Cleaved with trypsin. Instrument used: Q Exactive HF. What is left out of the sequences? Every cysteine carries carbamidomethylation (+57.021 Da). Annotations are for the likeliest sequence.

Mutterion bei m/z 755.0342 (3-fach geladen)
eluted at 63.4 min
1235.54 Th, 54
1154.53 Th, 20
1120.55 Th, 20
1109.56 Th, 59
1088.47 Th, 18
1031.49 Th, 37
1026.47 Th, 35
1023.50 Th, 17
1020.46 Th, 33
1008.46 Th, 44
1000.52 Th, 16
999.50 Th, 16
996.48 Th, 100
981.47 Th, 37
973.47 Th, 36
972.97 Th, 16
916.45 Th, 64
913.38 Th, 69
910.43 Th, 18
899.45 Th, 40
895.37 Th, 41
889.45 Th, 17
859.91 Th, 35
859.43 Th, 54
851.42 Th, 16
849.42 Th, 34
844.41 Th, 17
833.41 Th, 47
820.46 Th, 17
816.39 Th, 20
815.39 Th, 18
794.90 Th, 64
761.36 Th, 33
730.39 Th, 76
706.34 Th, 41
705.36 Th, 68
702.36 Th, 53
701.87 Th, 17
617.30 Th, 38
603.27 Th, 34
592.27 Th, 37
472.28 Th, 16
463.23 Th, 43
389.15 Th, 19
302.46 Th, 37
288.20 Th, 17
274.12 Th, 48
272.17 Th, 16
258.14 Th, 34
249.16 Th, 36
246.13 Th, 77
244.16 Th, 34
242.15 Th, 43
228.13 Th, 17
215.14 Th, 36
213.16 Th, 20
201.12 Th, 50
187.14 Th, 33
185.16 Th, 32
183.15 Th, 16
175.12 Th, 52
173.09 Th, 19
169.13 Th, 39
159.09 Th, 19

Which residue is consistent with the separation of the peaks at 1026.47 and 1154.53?
Spacing 128.06 -> glutamine (Q), residue mass 128.06.

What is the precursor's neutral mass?
That works out to 2262.081 Da: (m/z − 1.00728) × 3.

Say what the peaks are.
463.23 = y4; 592.27 = y5 +E; 705.36 = y6 +L; 833.41 = y7 +Q; 996.48 = y8 +Y; 1109.56 = y9 +L; 999.50 = y17(2+); 913.38 = b8; 1026.47 = b9 +L; 1154.53 = b10 +Q; 258.14 = y2-NH3; 815.39 = y7-H2O; 816.39 = y7-NH3; 895.37 = b8-H2O; 1008.46 = b9-H2O

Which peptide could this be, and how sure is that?
QHCISASELQLYQLEGMQK [99%]

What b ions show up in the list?
b8, b9 and b10.

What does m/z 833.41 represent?
The m/z 833.41 peak is y7, meaning the last 7 residues (QLEGMQK), charge 1+.